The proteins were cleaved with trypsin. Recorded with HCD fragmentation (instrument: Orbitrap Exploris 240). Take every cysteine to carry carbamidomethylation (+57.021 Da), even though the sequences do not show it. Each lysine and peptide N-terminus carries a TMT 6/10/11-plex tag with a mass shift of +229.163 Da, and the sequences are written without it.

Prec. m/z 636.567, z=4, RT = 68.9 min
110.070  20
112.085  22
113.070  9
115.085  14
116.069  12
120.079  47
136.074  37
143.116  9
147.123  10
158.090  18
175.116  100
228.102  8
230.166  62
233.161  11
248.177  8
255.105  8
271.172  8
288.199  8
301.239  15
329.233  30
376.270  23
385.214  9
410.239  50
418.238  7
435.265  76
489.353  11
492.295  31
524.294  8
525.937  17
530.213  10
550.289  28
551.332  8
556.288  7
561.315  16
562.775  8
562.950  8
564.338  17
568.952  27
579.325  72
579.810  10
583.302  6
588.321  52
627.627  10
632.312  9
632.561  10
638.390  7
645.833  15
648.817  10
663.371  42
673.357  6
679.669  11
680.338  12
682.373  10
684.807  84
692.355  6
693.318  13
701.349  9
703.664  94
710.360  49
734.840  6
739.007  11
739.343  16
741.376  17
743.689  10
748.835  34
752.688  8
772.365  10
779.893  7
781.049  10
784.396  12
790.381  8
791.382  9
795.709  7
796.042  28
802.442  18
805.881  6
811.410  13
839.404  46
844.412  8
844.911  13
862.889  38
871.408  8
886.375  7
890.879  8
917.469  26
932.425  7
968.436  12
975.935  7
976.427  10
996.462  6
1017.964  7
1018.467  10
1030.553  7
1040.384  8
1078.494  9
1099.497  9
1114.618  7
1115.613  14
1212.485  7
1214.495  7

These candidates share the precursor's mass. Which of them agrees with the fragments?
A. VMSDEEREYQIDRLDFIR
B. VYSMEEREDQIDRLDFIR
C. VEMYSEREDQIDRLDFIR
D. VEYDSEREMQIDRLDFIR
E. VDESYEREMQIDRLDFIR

Answer: B

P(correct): 0.99
Identified fragments: y1 = 175.116; b15+++ = 703.664; b9++ = 684.807; y3 = 435.265; b3 = 579.325; intact tag = 230.166; y9++ = 588.321; y6++ = 410.239; b4 = 710.360; imm. F = 120.079; b5 = 839.404; y5 = 663.371; b12++ = 862.889; imm. Y = 136.074; b10++ = 748.835; b2 = 492.295; b1 = 329.233; y4 = 550.289; y13+++ = 568.952; y7-NH3 = 917.469; imm. R-NH3 = 112.085; y1-NH3 = 158.090; y6-NH3 = 802.442; y12+++ = 525.937; b3-H2O = 561.315; y17+++ isotope = 739.343; y10++ = 645.833; a1 = 301.239; y13-NH3++ isotope = 844.911; a5 = 811.410; b6 = 968.436; y17+++ = 739.007; b13+++ = 627.627; y16-NH3++ isotope = 1018.467; y9-NH3++ = 579.810; int(ERED) = 530.213; p-NH3++++ isotope = 632.561; a4 = 682.373; p-NH3++++ = 632.312; y17-NH3++ = 1099.497; int(IDR) = 385.214; y11-H2O++ = 701.349; b7++ = 562.775; b17+++ = 790.381; y8++ = 524.294; a3 = 551.332; b16+++ = 752.688; y13-NH3++ = 844.412; y2 = 288.199; y2-NH3 = 271.172; b13-NH3++ = 932.425; y8-NH3 = 1030.553; y16-NH3++ = 1017.964; y12-NH3++ = 779.893; y3-NH3 = 418.238; b4-H2O = 692.355